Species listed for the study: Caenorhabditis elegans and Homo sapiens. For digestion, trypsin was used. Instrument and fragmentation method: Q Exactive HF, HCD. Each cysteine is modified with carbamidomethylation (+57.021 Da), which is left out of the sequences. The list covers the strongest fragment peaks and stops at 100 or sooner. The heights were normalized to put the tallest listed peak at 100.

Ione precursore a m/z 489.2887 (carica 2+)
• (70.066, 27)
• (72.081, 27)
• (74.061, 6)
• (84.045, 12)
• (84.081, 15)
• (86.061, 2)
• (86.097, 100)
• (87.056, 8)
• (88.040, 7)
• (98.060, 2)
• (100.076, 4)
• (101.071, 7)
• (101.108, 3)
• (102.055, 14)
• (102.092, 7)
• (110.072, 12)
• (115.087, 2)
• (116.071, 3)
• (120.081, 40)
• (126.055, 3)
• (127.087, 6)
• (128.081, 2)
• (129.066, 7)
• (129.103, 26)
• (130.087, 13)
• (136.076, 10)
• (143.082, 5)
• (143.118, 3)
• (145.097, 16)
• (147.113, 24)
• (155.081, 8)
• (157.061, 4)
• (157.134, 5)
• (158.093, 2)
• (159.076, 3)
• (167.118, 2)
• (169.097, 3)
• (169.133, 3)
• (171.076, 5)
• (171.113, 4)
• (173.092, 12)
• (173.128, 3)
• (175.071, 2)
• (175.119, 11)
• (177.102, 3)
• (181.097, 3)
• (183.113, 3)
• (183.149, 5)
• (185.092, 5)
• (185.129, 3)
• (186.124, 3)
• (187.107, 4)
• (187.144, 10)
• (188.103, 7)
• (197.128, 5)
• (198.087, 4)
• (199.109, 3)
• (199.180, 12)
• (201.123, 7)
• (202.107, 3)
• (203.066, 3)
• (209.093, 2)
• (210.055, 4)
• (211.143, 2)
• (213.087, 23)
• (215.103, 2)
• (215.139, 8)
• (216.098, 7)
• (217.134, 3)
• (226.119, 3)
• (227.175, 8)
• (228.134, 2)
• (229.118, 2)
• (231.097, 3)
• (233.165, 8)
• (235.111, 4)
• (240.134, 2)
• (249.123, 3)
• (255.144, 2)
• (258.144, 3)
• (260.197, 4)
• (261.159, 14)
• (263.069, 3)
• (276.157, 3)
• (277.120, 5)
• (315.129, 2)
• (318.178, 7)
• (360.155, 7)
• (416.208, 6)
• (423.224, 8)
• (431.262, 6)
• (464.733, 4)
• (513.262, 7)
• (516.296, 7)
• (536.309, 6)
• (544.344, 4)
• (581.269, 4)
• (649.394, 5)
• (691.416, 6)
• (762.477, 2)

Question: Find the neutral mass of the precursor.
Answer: Take the m/z, subtract 1.00728, multiply what remains by 2, and you get 976.563 Da.

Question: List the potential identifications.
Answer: NTLIIFEK
Conf.: 99%
Competing matches: n/a

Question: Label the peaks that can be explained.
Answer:
m/z 147.113: y1+
m/z 276.157: y2+
m/z 423.224: y3+
m/z 536.309: y4+
m/z 649.394: y5+
m/z 762.477: y6+
m/z 216.098: b2+
m/z 129.103: y1-H2O+
m/z 130.087: y1-NH3+
m/z 258.144: y2-H2O+
m/z 198.087: b2-H2O+
m/z 87.056: a1+
m/z 188.103: a2+
m/z 74.061: Imm-T
m/z 84.045: Imm-E-H2O
m/z 84.081: Imm-K-NH3
m/z 86.097: Imm-L/I
m/z 101.108: Imm-K
m/z 102.055: Imm-E
m/z 120.081: Imm-F

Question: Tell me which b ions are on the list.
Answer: b2.

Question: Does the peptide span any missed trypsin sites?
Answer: No.

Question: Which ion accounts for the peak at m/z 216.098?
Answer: m/z: 216.098 | Ion: b2+ | Description: the first 2 residues (NT), charge 1+